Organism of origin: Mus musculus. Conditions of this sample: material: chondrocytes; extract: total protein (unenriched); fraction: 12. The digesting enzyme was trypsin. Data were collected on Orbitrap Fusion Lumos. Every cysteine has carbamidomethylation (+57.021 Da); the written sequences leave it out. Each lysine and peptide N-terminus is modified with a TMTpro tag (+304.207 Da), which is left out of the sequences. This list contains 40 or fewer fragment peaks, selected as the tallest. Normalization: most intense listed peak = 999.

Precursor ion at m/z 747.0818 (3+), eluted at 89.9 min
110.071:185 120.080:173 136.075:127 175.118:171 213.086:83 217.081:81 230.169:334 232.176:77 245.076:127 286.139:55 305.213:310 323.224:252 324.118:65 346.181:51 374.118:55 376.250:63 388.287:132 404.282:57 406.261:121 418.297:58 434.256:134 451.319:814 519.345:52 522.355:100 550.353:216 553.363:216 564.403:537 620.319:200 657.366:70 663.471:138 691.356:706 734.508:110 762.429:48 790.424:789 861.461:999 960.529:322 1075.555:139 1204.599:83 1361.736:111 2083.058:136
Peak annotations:
int. DE-28 217.081
int. DE 245.076
int. AVD 286.139
tag ion 305.213
int. DEE 374.118
a(1) 406.261
b(1) 434.256
y(1) 451.319
y(2) 564.403
b(3) 620.319
y(3) 663.471
b(4) 691.356
y(4) 734.508
a(5) 762.429
b(5) 790.424
b(6) 861.461
b(7) 960.529
b(8) 1075.555
b(9) 1204.599
y(10)-17 1361.736
Plausible peptides:
  EGEAVAVDEETAAVLK, 0.99
Calculated monoisotopic mass: 2238.2240 Da
Explained intensity: 69%
Protein: Arsenite methyltransferase (As3mt, Q91WU5)
Residues: 297-312
Protein's organism: Mus musculus
Order not fixed by the main ion series: G2-E3, E10-A12